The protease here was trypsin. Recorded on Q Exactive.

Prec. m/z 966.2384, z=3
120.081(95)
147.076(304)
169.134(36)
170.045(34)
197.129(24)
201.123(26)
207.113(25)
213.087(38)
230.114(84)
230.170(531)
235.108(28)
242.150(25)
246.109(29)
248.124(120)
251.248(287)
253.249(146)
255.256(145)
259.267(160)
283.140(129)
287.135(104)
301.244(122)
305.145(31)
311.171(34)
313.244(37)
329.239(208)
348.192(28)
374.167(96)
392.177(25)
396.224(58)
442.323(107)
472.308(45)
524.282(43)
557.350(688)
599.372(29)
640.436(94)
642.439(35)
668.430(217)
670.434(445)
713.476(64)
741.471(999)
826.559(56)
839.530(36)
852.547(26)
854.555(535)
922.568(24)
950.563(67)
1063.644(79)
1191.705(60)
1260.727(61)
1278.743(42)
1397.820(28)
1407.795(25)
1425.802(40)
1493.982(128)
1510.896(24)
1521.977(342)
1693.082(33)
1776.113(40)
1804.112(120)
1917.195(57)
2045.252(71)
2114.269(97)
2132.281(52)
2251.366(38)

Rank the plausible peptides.
[TMT6plex]-VLDLAIPVNK[TMT6plex]PGQLQSFLLSGTQ
Conf.: 0.99

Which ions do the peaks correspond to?
b(5) = 741.471, b(3) = 557.350, b(6) = 854.555, cleaved tag = 230.170, b(4) = 670.434, b(10) = 1521.977, y(1) = 147.076, internal-PVNK[TMT6plex] = 668.430, b(1) = 329.239, internal-PGQ = 283.140, a(10) = 1493.982, a(1) = 301.244, y(2) = 248.124, b(13) = 1804.112, b(2) = 442.323, y(3)-H2O = 287.135, b(16)-H2O = 2114.269, y(4)-H2O = 374.167, imm F = 120.081, y(2)-H2O = 230.114, b(15) = 2045.252, a(5) = 713.476, internal-PGQL = 396.224, b(14) = 1917.195, a(6) = 826.559, b(16) = 2132.281, internal-NK[TMT6plex] = 472.308, internal-PGQLQ = 524.282, a(13) = 1776.113, internal-PV-CO = 169.134, a(4) = 642.439, internal-PVN = 311.171, y(3) = 305.145, internal-SGT = 246.109, internal-SF = 235.108, internal-SFL = 348.192, internal-LS = 201.123, internal-SF-CO = 207.113, y(4) = 392.177, internal-QL = 242.150, internal-PV = 197.129

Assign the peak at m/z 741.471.
m/z 741.471 represents b(5), namely the first 5 residues (VLDLA), charge 1+.

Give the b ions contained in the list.
b1, b2, b3, b4, b5, b6, b10, b13, b14, b15 and b16.

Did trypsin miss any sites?
It has none.